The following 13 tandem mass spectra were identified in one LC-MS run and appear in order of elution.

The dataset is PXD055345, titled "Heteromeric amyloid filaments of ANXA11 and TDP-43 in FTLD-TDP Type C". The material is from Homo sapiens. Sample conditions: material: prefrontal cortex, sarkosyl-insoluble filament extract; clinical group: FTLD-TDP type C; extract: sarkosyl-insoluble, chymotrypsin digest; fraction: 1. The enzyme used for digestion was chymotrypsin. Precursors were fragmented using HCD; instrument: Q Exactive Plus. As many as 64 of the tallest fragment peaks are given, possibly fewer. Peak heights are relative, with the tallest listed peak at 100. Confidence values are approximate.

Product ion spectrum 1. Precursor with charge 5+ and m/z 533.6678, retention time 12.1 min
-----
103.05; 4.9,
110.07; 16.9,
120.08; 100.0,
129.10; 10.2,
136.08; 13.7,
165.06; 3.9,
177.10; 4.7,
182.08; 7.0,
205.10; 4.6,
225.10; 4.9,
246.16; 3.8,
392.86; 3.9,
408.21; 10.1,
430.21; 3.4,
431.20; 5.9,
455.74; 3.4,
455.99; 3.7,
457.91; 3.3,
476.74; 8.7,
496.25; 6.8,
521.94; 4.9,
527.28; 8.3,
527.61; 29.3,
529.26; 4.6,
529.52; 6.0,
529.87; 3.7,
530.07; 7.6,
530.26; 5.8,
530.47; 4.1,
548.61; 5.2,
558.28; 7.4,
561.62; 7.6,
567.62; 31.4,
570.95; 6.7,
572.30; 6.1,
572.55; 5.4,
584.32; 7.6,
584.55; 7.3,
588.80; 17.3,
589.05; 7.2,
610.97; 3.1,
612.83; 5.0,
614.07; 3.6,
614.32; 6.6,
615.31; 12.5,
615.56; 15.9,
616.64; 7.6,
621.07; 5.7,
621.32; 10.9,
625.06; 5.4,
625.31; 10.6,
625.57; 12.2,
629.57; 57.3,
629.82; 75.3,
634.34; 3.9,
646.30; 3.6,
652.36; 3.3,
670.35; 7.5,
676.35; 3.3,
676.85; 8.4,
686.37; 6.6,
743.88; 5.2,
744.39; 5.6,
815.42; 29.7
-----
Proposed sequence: FGGDRGAPKRGSGKDSHHPARTAHY isolated at M+2 (0.90)
Modified residues: none | Intensity explained: 39% | Bond coverage: 6 of 24 | Order not fixed by the main ion series: F1-G2, G3-K14, S16-H17, P19-H24
Peak labels: 120.08 [F immonium], 815.42 [y7], 588.80 [y10++], 110.07 [H immonium], 136.08 [Y immonium], 408.21 [y7++], 476.74 [y8++], 530.07 [precursor-NH3^5 isotope], 616.64 [b18+++], 182.08 [y1], 496.25 [b15+++], 570.95 [b17+++], 686.37 [b14++], 431.20 [y11+++], 743.88 [b15++], 177.10 [a2], 205.10 [b2], 392.86 [y10+++], 634.34 [internal-PARTAH], 529.87 [precursor-NH3^5], 646.30 [y11++], 457.91 [b14+++]

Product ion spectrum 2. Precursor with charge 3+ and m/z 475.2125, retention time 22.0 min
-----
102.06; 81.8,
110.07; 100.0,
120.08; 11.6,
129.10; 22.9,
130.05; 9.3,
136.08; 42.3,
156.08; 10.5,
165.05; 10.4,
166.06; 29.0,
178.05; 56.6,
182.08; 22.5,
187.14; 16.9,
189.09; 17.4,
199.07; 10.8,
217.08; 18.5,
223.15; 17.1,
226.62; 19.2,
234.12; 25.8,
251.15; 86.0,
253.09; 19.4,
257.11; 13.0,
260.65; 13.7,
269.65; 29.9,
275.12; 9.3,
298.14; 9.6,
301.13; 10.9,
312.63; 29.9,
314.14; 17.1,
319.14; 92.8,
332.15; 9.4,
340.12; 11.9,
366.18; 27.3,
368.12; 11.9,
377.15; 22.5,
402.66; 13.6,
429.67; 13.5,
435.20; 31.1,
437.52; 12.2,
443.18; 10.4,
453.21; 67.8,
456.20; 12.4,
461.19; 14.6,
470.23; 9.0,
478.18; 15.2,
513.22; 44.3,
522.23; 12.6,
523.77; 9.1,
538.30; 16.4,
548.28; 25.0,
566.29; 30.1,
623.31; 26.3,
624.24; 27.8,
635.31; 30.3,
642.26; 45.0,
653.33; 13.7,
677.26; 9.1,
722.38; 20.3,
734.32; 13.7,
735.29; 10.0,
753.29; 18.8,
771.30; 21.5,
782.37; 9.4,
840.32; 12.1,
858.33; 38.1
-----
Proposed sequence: LHDSISEEGHHY (0.99)
Modified residues: none | Intensity explained: 70% | Bond coverage: 11 of 11 | Order not fixed by the main ion series: none
Peak labels: 110.07 [H immonium], 319.14 [y2], 251.15 [b2], 102.06 [E immonium], 453.21 [b4], 642.26 [y5], 513.22 [y4], 136.08 [Y immonium], 858.33 [y7], 435.20 [b4-H2O], 635.31 [b6-H2O], 566.29 [b5], 312.63 [y5-H2O++], 366.18 [b3], 548.28 [b5-H2O], 182.08 [y1], 377.15 [y6-H2O++], 771.30 [y6], 253.09 [internal-HD], 753.29 [y6-H2O], 217.08 [internal-SE], 189.09 [internal-SE-CO], 223.15 [a2], 538.30 [a5], 461.19 [internal-EGHH], 653.33 [b6], 429.67 [y7++], 257.11 [y4++], 456.20 [y3], 437.52 [y11+++], 840.32 [y7-H2O], 340.12 [internal-HDS], 301.13 [y2-H2O], 199.07 [internal-SE-H2O], 332.15 [internal-GHH], 782.37 [b7], 275.12 [internal-HH]

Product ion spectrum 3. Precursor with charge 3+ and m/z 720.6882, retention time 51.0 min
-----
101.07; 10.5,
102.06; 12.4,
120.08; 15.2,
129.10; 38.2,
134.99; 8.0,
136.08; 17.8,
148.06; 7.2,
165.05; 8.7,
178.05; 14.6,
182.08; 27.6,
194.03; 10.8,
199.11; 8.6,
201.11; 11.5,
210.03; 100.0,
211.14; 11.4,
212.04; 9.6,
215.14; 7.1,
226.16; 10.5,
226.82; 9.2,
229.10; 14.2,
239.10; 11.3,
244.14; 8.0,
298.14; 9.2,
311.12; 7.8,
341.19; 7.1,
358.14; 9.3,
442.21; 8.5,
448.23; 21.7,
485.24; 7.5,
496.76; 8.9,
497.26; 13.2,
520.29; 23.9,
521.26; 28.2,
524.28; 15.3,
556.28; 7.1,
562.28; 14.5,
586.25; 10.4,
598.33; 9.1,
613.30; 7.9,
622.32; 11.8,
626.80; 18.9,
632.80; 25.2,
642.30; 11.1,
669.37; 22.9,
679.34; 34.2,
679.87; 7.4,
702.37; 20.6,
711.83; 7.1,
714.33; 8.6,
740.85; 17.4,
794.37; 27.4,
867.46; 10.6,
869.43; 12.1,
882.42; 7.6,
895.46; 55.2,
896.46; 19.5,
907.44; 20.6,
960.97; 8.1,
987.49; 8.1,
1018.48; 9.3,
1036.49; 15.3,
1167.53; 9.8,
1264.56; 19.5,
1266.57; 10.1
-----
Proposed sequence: SRPKEAPEPMELDGPKGTGY isolated at M+1 (0.99)
Modified residues: none | Intensity explained: 48% | Bond coverage: 12 of 19 | Order not fixed by the main ion series: S1-R2, P3-E5, P7-E8, P15-T18
Peak labels: 895.46 [b8], 679.34 [y7], 182.08 [y1], 794.37 [y8], 632.80 [y12++], 669.37 [b6], 448.23 [b8++], 907.44 [y9], 626.80 [b11++], 136.08 [Y immonium], 740.85 [b13++], 1036.49 [y10], 562.28 [b10++], 229.10 [internal-PM], 497.26 [b9++ isotope], 102.06 [E immonium], 622.32 [y6], 201.11 [internal-PM-CO], 239.10 [y2], 226.16 [internal-PK], 586.25 [internal-PMELD], 1167.53 [y11], 358.14 [internal-EPM], 1018.48 [y10-H2O], 598.33 [b5], 496.76 [b9++], 960.97 [b18++], 244.14 [b2]

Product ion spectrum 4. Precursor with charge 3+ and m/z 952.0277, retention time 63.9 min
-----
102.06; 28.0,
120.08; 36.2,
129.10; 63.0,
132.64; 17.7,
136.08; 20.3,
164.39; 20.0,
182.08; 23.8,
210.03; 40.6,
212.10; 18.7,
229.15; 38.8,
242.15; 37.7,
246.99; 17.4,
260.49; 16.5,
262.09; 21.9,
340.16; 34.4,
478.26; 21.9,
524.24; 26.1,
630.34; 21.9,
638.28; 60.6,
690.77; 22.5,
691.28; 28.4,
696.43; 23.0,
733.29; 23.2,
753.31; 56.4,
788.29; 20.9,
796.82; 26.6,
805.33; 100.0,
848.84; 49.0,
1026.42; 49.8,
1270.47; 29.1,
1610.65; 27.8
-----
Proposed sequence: TC(cam)EC(cam)N(deam)DGFTASPNQDEC(cam)LDNREGY isolated at M+1 (0.85); other (0.15)
Modified residues: carbamidomethylation on C2, carbamidomethylation on C4, deamidation on N5 and carbamidomethylation on C17 | Intensity explained: 54% | Bond coverage: 8 of 23 | Order not fixed by the main ion series: T1-C2, E3-A10, P12-E16, C17-L18, R21-G23
Peak labels: 805.33 [y13++], 638.28 [y5], 753.31 [y6], 1026.42 [y8], 848.84 [y14++], 120.08 [F immonium], 340.16 [internal-PNQ], 102.06 [E immonium], 524.24 [y4], 182.08 [y1], 690.77 [y11-H2O++], 262.09 [b2], 136.08 [Y immonium], 212.10 [internal-PN]

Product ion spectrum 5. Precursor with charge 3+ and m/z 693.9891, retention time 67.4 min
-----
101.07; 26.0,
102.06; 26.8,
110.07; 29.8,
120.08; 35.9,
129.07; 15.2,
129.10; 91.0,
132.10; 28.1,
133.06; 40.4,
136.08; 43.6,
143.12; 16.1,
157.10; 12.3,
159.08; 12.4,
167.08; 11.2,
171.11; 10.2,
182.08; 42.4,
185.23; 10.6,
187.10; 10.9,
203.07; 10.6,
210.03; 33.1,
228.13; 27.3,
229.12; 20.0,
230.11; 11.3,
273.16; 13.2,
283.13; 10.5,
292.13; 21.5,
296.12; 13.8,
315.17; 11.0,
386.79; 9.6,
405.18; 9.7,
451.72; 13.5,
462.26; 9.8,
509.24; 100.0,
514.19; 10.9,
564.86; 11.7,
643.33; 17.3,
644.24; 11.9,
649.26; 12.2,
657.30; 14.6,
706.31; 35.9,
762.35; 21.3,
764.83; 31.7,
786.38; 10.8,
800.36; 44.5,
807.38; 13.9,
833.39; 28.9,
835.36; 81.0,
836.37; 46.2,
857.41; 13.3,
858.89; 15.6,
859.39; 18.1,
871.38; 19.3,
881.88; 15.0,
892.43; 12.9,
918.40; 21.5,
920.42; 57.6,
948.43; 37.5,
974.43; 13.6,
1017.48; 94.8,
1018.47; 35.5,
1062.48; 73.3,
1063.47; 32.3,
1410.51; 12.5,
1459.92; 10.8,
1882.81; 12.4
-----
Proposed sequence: TGREFDELNPSAQRDAC(cam)L isolated at M+1 (0.99)
Modified residues: carbamidomethylation on C17 | Intensity explained: 46% | Bond coverage: 12 of 17 | Order not fixed by the main ion series: T1-G2, E4-D6, Q13-D15
Peak labels: 509.24 [y9++], 1017.48 [y9], 835.36 [b7], 1062.48 [b9], 920.42 [y8], 948.43 [b8], 120.08 [F immonium], 706.31 [b6], 833.39 [y7], 132.10 [y1], 228.13 [internal-LN], 102.06 [E immonium], 101.07 [Q immonium], 292.13 [y2], 762.35 [y6], 859.39 [b15++ isotope], 858.89 [b15++], 974.43 [b17++], 159.08 [b2], 315.17 [b3]

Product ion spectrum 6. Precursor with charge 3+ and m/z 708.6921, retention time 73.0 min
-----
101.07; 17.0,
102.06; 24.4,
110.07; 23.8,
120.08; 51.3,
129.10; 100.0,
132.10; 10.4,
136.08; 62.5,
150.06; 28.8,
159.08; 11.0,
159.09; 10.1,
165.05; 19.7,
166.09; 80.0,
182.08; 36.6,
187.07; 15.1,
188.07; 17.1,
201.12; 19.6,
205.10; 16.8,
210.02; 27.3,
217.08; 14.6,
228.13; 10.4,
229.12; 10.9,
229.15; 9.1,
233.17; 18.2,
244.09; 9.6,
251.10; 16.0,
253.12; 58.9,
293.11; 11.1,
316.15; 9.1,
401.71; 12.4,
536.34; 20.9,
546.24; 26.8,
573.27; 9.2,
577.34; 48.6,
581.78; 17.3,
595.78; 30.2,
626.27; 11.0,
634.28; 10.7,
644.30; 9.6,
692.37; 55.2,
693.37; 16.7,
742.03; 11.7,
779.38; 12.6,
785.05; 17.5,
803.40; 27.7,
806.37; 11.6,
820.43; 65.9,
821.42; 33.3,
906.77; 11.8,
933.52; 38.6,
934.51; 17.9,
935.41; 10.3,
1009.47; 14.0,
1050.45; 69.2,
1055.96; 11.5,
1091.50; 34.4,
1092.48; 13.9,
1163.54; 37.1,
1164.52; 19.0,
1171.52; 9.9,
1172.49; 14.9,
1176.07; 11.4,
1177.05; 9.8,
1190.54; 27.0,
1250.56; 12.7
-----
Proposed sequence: TKTKGDSDEEVIQDGVRVF isolated at M+1 (0.90)
Modified residues: none | Intensity explained: 35% | Bond coverage: 6 of 18 | Order not fixed by the main ion series: T1-E10, G15-V18
Peak labels: 166.09 [y1], 820.43 [y7], 692.37 [y6], 120.08 [F immonium], 577.34 [y5], 933.52 [y8], 1091.50 [b10], 595.78 [b11++], 803.40 [y7-NH3], 1190.54 [b11], 546.24 [b10++], 102.06 [E immonium], 101.07 [Q immonium], 401.71 [y7-H2O++]

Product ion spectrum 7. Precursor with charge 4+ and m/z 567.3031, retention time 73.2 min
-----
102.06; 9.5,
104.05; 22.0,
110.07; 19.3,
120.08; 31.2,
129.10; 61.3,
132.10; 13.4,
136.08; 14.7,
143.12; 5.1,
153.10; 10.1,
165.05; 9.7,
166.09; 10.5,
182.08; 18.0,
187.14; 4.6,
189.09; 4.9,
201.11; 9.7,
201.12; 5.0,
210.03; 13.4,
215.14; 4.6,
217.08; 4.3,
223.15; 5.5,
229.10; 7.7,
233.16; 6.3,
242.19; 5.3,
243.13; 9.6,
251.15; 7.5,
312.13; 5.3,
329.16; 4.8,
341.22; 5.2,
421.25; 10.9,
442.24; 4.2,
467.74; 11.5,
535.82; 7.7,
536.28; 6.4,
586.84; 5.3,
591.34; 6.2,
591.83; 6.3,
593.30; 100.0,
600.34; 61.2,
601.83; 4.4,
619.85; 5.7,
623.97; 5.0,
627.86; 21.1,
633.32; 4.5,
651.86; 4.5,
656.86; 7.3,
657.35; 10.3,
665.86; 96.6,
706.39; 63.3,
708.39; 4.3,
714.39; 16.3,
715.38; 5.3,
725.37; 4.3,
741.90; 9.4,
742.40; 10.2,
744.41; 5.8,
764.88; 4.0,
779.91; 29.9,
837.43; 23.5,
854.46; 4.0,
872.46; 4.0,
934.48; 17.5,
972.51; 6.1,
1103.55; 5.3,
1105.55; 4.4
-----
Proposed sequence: KVIKREGTGTEMPMIGDRVF isolated at M+2 (0.90)
Modified residues: none | Intensity explained: 63% | Bond coverage: 9 of 19 | Order not fixed by the main ion series: K1-T10, R18-V19
Peak labels: 593.30 [y5], 665.86 [b12++], 706.39 [y6], 600.34 [b11++], 120.08 [F immonium], 779.91 [b14++], 837.43 [y7], 104.05 [M immonium], 934.48 [y8], 714.39 [b13++], 467.74 [y8++], 421.25 [y3], 166.09 [y1], 657.35 [b12-NH3++], 201.11 [internal-MP-CO], 102.06 [E immonium], 229.10 [internal-MP], 535.82 [b10++], 656.86 [b12-H2O++], 536.28 [y4], 591.83 [b11-NH3++], 591.34 [b11-H2O++], 242.19 [internal-IK], 329.16 [internal-GDR], 442.24 [internal-IGDR]

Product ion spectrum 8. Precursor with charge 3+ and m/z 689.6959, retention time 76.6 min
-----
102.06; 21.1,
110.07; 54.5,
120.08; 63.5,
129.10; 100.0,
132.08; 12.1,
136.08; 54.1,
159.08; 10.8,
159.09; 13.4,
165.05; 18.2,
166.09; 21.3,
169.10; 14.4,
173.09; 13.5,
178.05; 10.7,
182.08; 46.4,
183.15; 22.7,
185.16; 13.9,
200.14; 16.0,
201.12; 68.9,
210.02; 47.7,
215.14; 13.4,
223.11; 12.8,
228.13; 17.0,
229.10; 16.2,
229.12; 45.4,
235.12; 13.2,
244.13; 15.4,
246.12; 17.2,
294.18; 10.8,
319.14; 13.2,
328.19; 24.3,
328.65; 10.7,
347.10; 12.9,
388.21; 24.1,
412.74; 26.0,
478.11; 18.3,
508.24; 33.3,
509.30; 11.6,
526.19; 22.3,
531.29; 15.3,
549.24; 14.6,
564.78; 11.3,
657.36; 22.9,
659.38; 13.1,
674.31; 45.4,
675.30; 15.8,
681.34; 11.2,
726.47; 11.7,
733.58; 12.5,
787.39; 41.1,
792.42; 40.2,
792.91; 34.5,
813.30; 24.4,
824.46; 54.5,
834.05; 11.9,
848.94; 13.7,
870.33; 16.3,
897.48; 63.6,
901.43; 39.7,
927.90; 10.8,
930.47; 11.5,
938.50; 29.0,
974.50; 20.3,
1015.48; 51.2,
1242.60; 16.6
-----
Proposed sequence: DRTETAINNLNPAFSKKF isolated at M+1 (0.99)
Modified residues: none | Intensity explained: 32% | Bond coverage: 9 of 17 | Order not fixed by the main ion series: D1-A6, P12-F14, S15-K16
Peak labels: 120.08 [F immonium], 824.46 [y7], 1015.48 [b9], 674.31 [b6], 787.39 [b7], 901.43 [b8], 508.24 [b9++], 938.50 [y8], 412.74 [y7++], 166.09 [y1], 102.06 [E immonium], 1242.60 [b11], 531.29 [internal-PAFSK], 659.38 [internal-PAFSKK], 509.30 [y4], 564.78 [b10++], 294.18 [y2], 328.65 [b6-H2O++]

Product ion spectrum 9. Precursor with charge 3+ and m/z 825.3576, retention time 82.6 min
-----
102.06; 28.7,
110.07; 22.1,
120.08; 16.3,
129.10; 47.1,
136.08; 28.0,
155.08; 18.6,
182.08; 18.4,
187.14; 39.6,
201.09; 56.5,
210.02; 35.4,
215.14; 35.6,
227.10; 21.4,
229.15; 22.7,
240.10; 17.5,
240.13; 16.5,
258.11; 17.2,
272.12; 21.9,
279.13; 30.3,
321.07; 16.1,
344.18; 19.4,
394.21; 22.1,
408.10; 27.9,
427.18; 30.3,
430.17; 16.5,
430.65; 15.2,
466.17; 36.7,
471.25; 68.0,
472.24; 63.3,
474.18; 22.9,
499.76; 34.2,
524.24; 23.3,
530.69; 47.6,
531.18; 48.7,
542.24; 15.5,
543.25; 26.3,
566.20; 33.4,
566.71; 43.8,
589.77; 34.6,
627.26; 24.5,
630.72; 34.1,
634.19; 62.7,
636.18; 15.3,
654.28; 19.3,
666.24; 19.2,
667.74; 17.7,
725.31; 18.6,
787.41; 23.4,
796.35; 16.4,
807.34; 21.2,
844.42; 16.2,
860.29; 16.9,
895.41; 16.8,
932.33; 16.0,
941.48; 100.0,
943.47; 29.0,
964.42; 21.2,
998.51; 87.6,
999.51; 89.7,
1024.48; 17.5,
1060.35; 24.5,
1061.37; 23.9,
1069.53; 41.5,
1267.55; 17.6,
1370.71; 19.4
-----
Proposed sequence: C(cam)C(cam)SPEPEAEAEAAAGPGPC(cam)ERLL isolated at M+3 (0.90)
Modified residues: carbamidomethylation on C1, carbamidomethylation on C2 and carbamidomethylation on C19 | Intensity explained: 36% | Bond coverage: 10 of 22 | Order not fixed by the main ion series: P4-E5, P6-E7, A8-E9, A10-A13, P18-L23
Peak labels: 941.48 [y8], 999.51 [y9 isotope], 998.51 [y9], 471.25 [y8++], 634.19 [b5], 1069.53 [y10], 499.76 [y9++], 427.18 [internal-EPEA], 102.06 [E immonium], 408.10 [b3], 1060.35 [b9], 787.41 [y6], 394.21 [y6++], 272.12 [internal-AEA], 860.29 [b7], 844.42 [y7], 321.07 [b2]

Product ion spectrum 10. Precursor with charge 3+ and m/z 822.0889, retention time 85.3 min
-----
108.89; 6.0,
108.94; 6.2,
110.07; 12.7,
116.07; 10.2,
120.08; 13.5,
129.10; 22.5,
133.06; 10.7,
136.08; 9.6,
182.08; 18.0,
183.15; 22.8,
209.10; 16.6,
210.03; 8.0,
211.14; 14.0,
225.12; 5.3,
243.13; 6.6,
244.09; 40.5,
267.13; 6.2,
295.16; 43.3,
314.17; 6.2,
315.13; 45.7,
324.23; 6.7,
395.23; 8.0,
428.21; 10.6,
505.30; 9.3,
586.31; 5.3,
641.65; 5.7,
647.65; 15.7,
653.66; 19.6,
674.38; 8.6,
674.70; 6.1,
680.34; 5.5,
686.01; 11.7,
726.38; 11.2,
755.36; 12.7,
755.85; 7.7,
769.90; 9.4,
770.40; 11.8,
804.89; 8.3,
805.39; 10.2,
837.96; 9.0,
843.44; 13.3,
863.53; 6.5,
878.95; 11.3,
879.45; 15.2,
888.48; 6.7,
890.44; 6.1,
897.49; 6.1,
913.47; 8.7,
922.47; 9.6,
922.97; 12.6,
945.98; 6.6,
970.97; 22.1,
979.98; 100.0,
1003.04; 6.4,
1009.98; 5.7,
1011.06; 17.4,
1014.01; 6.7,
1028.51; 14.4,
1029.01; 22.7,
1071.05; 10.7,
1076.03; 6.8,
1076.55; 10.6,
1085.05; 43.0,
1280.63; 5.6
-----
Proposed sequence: HAETIKNVRTATESFASDPILY isolated at M+1 (0.90)
Modified residues: none | Intensity explained: 53% | Bond coverage: 10 of 21 | Order not fixed by the main ion series: H1-A2, E3-E13
Peak labels: 979.98 [b18++], 295.16 [y2], 1085.05 [b20++], 183.15 [internal-PI-CO], 1029.01 [b19++ isotope], 970.97 [b18-H2O++], 182.08 [y1], 209.10 [b2], 879.45 [b16++ isotope], 1028.51 [b19++], 211.14 [internal-PI], 120.08 [F immonium], 843.44 [b15++], 110.07 [H immonium], 922.97 [b17++ isotope], 770.40 [b14++ isotope], 878.95 [b16++], 726.38 [b13++], 136.08 [Y immonium], 922.47 [b17++], 769.90 [b14++], 505.30 [y4], 913.47 [b17-H2O++], 324.23 [internal-PIL]

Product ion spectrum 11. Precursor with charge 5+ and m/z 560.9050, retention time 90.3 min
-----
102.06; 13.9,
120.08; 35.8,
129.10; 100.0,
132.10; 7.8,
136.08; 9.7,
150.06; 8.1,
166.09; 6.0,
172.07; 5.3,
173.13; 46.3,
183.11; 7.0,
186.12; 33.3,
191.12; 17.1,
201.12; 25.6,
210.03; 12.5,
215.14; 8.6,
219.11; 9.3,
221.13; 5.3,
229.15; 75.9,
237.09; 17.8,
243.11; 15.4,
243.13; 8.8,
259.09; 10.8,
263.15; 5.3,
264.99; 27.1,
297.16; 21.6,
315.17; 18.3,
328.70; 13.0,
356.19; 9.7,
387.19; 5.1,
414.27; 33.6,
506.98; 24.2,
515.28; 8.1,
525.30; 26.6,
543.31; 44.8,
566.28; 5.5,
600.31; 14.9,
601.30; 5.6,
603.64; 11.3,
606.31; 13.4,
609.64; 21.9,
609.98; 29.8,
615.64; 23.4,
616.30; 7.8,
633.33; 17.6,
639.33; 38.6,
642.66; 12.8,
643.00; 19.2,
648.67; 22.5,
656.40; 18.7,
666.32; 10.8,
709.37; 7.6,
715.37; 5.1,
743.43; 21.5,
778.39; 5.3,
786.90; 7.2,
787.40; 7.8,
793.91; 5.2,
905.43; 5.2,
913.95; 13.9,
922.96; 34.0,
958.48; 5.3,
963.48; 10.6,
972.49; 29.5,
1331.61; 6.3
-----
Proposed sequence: EEVKDRC(cam)TLAEKLGGSAVISLEGKPL isolated at M+1 (0.90)
Modified residues: carbamidomethylation on C7 | Intensity explained: 41% | Bond coverage: 11 of 25 | Order not fixed by the main ion series: V3-L9, A10-E11, K12-A17, G23-K24
Peak labels: 229.15 [y2], 543.31 [y5], 922.96 [b17++], 414.27 [y4], 972.49 [b18++], 525.30 [y5-H2O], 615.64 [b17+++], 648.67 [b18+++], 297.16 [internal-EGK-H2O], 743.43 [y7], 656.40 [y6], 315.17 [internal-EGK], 913.95 [b17-H2O++], 102.06 [a1], 328.70 [y6++], 666.32 [b11++], 259.09 [b2], 963.48 [b18-H2O++], 132.10 [y1], 566.28 [b9++], 263.15 [y5-H2O++], 778.39 [b13-NH3++], 387.19 [internal-SLEG], 715.37 [b20+++]

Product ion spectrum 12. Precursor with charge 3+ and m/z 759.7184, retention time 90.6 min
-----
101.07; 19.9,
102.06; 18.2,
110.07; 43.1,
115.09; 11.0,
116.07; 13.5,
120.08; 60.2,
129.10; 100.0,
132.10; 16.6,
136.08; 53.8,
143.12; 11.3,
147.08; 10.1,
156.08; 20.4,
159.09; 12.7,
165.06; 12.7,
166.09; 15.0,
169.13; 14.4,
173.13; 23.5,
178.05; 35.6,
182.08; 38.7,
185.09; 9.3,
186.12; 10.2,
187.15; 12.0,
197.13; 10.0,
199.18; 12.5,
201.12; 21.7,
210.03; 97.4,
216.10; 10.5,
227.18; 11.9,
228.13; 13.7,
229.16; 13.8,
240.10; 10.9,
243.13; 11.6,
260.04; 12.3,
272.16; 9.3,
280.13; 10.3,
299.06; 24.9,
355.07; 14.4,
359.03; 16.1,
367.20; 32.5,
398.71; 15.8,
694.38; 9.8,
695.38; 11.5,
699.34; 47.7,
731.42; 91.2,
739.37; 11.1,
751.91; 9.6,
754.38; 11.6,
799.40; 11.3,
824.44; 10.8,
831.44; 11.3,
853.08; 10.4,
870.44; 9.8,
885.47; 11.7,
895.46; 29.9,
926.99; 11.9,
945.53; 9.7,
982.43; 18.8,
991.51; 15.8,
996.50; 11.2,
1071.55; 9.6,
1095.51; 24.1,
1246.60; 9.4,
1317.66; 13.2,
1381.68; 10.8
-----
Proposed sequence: RNAELDPVTTEEQVLDVKGY isolated at M+1 (0.90)
Modified residues: none | Intensity explained: 22% | Bond coverage: 7 of 19 | Order not fixed by the main ion series: R1-D6, T10-V14, L15-V17, K18-G19
Peak labels: 136.08 [Y immonium], 699.34 [b6], 182.08 [y1], 367.20 [y3], 895.46 [b8], 101.07 [Q immonium], 102.06 [E immonium], 398.71 [b7++], 695.38 [y6 isotope], 996.50 [b9], 1381.68 [y12], 694.38 [y6]

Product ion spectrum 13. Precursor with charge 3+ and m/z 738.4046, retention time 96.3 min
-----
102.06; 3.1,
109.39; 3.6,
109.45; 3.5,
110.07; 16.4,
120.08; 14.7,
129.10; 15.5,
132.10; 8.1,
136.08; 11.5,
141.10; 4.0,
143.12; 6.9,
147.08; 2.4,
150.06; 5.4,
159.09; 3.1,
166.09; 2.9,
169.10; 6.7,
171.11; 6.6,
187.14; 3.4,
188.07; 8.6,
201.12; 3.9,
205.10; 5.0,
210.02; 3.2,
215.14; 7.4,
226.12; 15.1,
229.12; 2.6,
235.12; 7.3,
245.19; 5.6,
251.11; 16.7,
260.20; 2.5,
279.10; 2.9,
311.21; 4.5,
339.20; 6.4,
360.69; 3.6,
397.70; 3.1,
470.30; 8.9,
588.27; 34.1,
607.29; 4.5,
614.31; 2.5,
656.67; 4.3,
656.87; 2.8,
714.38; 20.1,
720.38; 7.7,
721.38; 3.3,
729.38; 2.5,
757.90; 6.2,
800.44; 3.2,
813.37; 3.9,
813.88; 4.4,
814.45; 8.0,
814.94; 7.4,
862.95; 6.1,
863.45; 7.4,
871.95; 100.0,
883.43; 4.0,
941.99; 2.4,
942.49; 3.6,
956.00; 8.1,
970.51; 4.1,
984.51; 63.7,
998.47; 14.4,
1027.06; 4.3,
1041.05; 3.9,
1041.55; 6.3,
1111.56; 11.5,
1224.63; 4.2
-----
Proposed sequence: RAVSEVSINRSLDSLDPAGLL isolated at M+1 (0.90)
Modified residues: none | Intensity explained: 54% | Bond coverage: 9 of 20 | Order not fixed by the main ion series: R1-S7, I8-L12, P17-A18
Peak labels: 871.95 [b16++], 984.51 [b19++], 714.38 [b13++], 226.12 [internal-PAG], 470.30 [y5], 132.10 [y1], 956.00 [b18++], 814.45 [b15++], 863.45 [b16-NH3++], 143.12 [internal-AV-CO], 169.10 [internal-PA], 171.11 [internal-AV], 339.20 [internal-PAGL], 1041.55 [b20++ isotope], 757.90 [b14++], 862.95 [b16-H2O++], 245.19 [y2], 141.10 [internal-PA-CO], 1041.05 [b20++], 201.12 [internal-SI], 102.06 [E immonium], 656.87 [b12++], 229.12 [internal-EV], 729.38 [b7]